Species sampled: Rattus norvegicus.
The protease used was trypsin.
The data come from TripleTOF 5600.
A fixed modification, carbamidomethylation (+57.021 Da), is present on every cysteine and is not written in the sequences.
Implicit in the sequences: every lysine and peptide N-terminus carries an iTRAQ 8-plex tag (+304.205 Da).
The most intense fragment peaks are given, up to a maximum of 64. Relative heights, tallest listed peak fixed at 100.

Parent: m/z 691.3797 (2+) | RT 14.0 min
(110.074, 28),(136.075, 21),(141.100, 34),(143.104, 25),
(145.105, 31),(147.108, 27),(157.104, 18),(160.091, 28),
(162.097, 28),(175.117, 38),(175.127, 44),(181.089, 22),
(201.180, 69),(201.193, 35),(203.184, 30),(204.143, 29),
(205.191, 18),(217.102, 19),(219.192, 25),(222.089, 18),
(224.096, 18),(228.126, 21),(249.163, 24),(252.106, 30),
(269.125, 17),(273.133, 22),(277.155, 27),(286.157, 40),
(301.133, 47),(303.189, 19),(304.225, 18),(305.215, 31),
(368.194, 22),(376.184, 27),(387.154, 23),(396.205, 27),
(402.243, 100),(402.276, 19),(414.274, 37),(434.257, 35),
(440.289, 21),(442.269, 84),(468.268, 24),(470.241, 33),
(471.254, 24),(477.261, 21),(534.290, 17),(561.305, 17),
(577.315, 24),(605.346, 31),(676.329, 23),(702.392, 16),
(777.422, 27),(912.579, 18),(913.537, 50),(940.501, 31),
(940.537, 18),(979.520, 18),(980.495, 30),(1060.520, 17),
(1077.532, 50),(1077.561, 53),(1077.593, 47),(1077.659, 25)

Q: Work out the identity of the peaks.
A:
175.117  y1
402.243  y3
777.422  y6
940.501  y7
442.269  b1
605.346  b2
980.495  b5
414.274  a1
376.184  internal LFD
110.074  imm. H
136.075  imm. Y

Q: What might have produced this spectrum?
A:
- HYLFDVQR, probability 0.85

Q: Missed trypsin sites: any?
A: The peptide contains none.

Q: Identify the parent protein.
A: ATP synthase peripheral stalk subunit b, mitochondrial (Atp5pb, P19511), residues 164 to 171.

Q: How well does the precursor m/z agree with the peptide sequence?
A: Error -0.6 ppm vs. calculated m/z 691.3801.

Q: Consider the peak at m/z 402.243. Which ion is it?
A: The identity of the m/z 402.243 peak is y3: the last 3 residues (VQR), charge 1+.